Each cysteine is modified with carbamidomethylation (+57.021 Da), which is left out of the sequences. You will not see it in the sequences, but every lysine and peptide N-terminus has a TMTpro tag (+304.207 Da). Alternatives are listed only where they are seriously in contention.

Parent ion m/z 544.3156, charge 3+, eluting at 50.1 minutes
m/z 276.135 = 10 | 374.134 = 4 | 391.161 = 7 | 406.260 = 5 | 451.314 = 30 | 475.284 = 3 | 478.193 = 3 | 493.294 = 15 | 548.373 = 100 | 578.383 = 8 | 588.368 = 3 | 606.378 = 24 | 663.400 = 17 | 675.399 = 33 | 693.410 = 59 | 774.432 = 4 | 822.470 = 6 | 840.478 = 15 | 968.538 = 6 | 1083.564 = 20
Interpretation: TSLSFQDPK
ID confidence: very strong, 99%
Modified residues: only the fixed ones
Molecular formula: C61[13C]14H121N13[15N]4O22
Calculated mass: 1629.9223 Da
Mass error: +1.6 ppm
Explained intensity: 91%
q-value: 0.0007
Order taken from the database: P8-K9
Assigned peaks:
m/z 276.135 = 10 int(FQ) | 374.134 = 4 ? | 391.161 = 7 int(FQD) | 406.260 = 5 b1 | 451.314 = 30 ? | 475.284 = 3 b2-H2O | 478.193 = 3 int(SFQD) | 493.294 = 15 b2 | 548.373 = 100 y2 | 578.383 = 8 a3 | 588.368 = 3 b3-H2O | 606.378 = 24 b3 | 663.400 = 17 y3 | 675.399 = 33 b4-H2O | 693.410 = 59 b4 | 774.432 = 4 y4-NH3 | 822.470 = 6 b5-H2O | 840.478 = 15 b5 | 968.538 = 6 b6 | 1083.564 = 20 b7

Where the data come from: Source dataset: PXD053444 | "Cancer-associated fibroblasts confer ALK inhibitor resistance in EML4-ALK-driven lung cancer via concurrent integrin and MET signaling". Sampled organism(s): Homo sapiens. Proteins were digested with trypsin. Instrument = Q Exactive.